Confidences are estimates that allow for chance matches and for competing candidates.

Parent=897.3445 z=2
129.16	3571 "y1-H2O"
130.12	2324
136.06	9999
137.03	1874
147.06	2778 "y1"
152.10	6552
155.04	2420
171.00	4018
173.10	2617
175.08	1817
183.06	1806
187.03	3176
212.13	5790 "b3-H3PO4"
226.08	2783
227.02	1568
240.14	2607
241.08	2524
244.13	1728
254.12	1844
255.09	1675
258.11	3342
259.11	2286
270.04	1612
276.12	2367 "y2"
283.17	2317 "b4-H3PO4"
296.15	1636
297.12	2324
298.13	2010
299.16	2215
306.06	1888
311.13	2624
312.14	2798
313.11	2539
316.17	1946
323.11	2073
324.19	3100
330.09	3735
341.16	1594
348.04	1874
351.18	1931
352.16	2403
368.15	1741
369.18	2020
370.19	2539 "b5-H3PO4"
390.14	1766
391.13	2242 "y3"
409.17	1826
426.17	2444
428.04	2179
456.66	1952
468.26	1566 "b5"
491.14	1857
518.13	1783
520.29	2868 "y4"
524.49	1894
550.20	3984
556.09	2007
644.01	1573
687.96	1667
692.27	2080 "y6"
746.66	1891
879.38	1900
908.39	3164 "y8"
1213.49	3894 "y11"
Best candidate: AAS(ph)ASISSMSEGDEDEK (weak) / AASAS(ph)ISSMSEGDEDEK (very weak)
The fragments leave the site open.
Source protein: Choline-phosphate cytidylyltransferase B (Pcyt1b, Q811Q9); Position in protein: 353-369

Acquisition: The sample derives from Mus musculus. Spectra from Orbitrap Fusion Lumos. Fragments were measured at unit resolution, so match them within 0.5 m/z.